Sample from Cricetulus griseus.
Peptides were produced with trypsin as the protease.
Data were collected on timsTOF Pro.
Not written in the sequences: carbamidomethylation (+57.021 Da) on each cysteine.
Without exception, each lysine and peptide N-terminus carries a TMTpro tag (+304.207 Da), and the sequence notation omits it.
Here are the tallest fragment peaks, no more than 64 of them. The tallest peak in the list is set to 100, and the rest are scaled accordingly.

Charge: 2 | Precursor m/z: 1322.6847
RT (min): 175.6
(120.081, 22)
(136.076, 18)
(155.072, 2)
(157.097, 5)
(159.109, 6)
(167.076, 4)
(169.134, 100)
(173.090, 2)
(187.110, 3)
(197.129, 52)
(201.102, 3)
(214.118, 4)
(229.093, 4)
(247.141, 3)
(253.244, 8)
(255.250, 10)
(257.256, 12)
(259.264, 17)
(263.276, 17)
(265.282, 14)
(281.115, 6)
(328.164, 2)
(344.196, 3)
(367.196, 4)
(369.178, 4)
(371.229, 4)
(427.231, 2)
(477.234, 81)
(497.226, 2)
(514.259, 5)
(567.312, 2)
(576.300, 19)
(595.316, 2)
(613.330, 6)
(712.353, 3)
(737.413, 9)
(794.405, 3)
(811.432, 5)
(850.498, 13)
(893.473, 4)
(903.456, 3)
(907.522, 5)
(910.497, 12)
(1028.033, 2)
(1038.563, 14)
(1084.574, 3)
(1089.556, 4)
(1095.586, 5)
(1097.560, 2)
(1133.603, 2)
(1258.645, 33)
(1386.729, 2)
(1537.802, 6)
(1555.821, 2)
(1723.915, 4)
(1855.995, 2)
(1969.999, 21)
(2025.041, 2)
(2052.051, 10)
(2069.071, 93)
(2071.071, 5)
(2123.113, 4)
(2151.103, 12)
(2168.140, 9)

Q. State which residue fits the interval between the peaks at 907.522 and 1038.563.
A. With a residue mass of 131.040, methionine (M) matches the gap of 131.041.

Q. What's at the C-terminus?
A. Aspartate (D).

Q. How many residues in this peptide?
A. 22 amino acid residues.

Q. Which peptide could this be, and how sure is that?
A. FDGILGMGYPSISVNNVVPVFD (confident)

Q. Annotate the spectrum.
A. y2 +FD = 281.115; y4 +PV = 477.234; y5 +V = 576.300; y8 +NNV = 903.456; y10 +SV = 1089.556; y13 +PSI = 1386.729; b2 +FD = 567.312; b4 +GI = 737.413; b5 +L = 850.498; b6 +G = 907.522; b7 +M = 1038.563; b8 +G = 1095.586; b9 +Y = 1258.645; b12 +PSI = 1555.821; b16 = 1969.999; b17 +V = 2069.071; b18 +V = 2168.140; b12-H2O = 1537.802; b14-H2O = 1723.915; b17-NH3 = 2052.051; b18-NH3 = 2151.103; internal VP-CO = 169.134; internal VP = 197.129; internal VN = 214.118; internal NN = 229.093; internal VNN = 328.164; internal PVF = 344.196; internal VNNV = 427.231; imm F = 120.081; imm Y = 136.076

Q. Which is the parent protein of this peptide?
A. Cathepsin D (Ctsd, G3I4W7), residues 191 to 212.